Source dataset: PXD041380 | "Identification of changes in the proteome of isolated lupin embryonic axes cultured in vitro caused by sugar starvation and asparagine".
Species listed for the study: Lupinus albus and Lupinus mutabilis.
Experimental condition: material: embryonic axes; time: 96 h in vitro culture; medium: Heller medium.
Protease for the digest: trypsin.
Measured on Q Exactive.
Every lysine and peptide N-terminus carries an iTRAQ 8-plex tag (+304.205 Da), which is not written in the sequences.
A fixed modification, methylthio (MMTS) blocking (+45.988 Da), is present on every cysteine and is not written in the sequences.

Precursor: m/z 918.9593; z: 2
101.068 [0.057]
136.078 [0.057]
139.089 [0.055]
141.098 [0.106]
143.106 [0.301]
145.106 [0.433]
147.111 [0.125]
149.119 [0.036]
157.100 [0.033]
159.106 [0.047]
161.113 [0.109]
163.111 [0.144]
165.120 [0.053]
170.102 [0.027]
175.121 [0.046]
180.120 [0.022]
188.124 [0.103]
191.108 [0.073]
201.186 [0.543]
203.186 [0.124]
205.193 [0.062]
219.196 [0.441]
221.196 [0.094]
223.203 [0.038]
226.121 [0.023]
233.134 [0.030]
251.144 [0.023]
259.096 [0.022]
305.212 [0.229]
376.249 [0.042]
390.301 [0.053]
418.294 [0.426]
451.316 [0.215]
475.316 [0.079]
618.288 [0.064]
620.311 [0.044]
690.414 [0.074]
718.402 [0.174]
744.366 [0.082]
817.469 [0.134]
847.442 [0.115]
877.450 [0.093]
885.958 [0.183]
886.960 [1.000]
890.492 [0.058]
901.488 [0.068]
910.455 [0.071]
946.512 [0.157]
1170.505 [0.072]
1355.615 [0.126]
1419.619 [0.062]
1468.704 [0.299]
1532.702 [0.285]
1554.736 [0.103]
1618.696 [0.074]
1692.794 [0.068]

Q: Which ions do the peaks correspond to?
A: 451.316 [y1 +K] | 744.366 [y4 +SGC] | 1419.619 [y10] | 418.294 [b1 +L] | 475.316 [b2 +G] | 718.402 [b4 +NE] | 817.469 [b5 +V] | 946.512 [b6 +E] | 1355.615 [y10-CH4SO] | 390.301 [a1] | 886.960 [precursor-CH4SO(2+)] | 305.212 [whole tag]

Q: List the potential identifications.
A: LGNEVEM[+15.9949]SGCK (0.99)